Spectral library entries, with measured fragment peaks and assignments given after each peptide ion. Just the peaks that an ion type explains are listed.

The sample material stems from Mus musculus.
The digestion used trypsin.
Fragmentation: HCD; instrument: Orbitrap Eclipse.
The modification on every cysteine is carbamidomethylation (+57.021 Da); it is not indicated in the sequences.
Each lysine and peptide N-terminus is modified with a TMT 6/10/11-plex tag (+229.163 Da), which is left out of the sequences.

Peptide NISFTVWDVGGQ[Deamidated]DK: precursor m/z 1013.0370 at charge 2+
120.081 8 immonium F
159.092 3 immonium W
201.123 3 internal IS
230.170 100 cleaved tag
235.107 3 internal SF
316.218 10 a1
344.213 41 b1
376.275 42 y1
429.301 14 a2
457.296 15 b2
491.302 7 y2
516.333 3 a3
526.318 4 b3-H2O
544.328 19 b3
663.401 7 a4
673.383 2 b4-H2O
677.365 3 y4
691.396 10 b4
734.386 7 y5
764.448 3 a5
774.433 4 b5-H2O
792.443 11 b5
833.453 8 y6
873.499 2 b6-H2O
891.508 3 b6
948.479 4 y7
1134.557 3 y8
1192.617 3 b8
Certainty: 0.95

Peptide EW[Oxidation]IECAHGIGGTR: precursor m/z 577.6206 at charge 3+
110.071 54 immonium H
133.043 5 immonium C(cam)
158.092 7 y1-NH3
175.119 17 y1
230.170 100 cleaved tag
331.218 13 a1
359.213 26 b1
373.183 4 y4-NH3
390.209 6 y4
503.293 4 y5
560.316 24 y6
561.287 19 b2
646.377 4 a3
674.371 9 b3
697.374 7 y7
803.414 9 b4
935.450 4 a5
963.445 4 b5
Certainty: 0.90

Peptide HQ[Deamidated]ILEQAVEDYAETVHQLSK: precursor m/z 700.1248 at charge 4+
110.071 28 immonium H
136.076 21 immonium Y
200.103 7 internal QA
201.123 8 internal TV
230.170 61 cleaved tag
237.134 7 internal VH
240.097 17 internal EQ-H2O
243.134 13 internal Q[Deamidated]I
245.077 8 internal ED
248.639 12 b2++
251.102 10 internal DY-CO
258.108 8 internal EQ
266.124 12 internal HQ
279.097 7 internal DY
284.124 8 internal AET-H2O
302.134 6 internal AET
305.181 27 b3++
339.234 7 a1
344.145 9 internal VED
361.723 21 b4++
367.229 30 b1
371.193 8 internal LEQ
376.275 45 y1
421.258 20 y5++
426.245 25 b5++
463.307 55 y2
468.276 10 a2
479.177 7 internal EDYA
490.274 28 b6++
496.271 99 b2
525.792 13 b7++
576.391 56 y3
581.361 11 a3
609.355 100 b3
686.439 6 y4-H2O
687.423 14 y4-NH3
702.888 10 y10++
704.450 52 y4
722.439 46 b4
760.400 7 y11++
823.488 7 a5
824.920 9 y12++
841.508 56 y5
851.481 51 b5
940.576 11 y6
979.540 14 b6
1041.624 10 y7
1050.577 9 b7
1170.668 7 y8
Certainty: 0.99

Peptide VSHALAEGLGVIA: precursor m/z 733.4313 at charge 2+
110.071 42 immonium H
185.128 5 y2-H2O
203.139 8 y2
228.134 5 internal GLG
230.170 85 cleaved tag
258.108 11 internal AEG
301.244 5 a1
329.238 8 b1
371.192 4 internal LAEG
404.747 47 b6++
416.270 15 b2
469.268 29 b7++
488.774 9 b8-H2O++
497.779 100 b8++
525.334 6 a3
553.329 37 b3
554.322 5 b9++
582.832 11 b10++
596.370 5 a4
624.366 53 b4
709.456 5 a5
737.450 31 b5
808.486 14 b6
937.528 9 b7
994.550 17 b8
1164.656 7 b10
Certainty: 0.99